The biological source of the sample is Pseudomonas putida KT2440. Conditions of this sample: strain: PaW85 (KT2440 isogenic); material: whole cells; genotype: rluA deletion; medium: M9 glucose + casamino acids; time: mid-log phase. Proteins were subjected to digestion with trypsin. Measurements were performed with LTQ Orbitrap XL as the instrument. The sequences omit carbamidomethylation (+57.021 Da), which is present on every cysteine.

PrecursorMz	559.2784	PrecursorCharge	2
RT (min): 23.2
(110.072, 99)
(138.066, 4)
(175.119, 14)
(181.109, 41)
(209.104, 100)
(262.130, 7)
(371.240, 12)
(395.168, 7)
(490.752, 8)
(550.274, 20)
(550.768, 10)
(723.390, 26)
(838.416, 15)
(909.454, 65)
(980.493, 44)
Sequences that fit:
- HAADSGAHPVR	high
Share of listed intensity explained: 99%
Taxon: Pseudomonas putida
Precursor neutral mass: 1116.542 Da
Explained peaks: 110.07 is immonium H | 175.12 is y1 | 181.11 is a2 | 209.10 is b2 | 262.13 is b3-18 | 371.24 is y3 | 395.17 is b4 | 490.75 is y10(2+) | 550.27 is parent-18(2+) | 550.77 is parent-17(2+) | 723.39 is y7 | 838.42 is y8 | 909.45 is y9 | 980.49 is y10